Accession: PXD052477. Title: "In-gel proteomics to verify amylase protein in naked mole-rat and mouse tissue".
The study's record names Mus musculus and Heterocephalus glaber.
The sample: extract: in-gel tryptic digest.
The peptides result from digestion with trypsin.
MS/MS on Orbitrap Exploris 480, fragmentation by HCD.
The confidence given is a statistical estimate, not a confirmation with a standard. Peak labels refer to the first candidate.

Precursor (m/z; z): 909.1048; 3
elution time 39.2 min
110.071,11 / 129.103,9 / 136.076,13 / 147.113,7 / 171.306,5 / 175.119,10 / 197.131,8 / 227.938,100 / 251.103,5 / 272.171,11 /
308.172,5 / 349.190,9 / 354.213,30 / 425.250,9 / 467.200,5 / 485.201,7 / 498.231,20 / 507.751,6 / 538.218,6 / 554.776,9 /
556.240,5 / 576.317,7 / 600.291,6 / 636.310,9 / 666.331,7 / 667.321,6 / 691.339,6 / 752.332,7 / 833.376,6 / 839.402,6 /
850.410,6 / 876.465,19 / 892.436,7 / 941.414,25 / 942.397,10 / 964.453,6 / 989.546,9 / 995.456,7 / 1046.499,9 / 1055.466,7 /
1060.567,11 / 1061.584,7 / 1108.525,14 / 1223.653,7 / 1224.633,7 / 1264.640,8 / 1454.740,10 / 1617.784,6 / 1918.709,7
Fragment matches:
mz,ion
110.071,Imm-H
129.103,y1-H2O
136.076,Imm-Y
147.113,y1
349.190,y3
498.231,b9^2
554.776,b10^2
576.317,y5
636.310,b11^2
666.331,b6
691.339,y6
833.376,b14^2
876.465,y8
989.546,y9
995.456,b9
1060.567,y10
1108.525,b10
1223.653,y11
1454.740,y13
1617.784,y14
Matches:
1. KDHADVSNQLYAC(cam)YAIGKDVQAMK - 0.90
Calculated monoisotopic mass: 2724.3000 Da
Explained intensity: 37%
Backbone bonds with an ion: 12 of 23
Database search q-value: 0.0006
Neutral mass: 2724.293 Da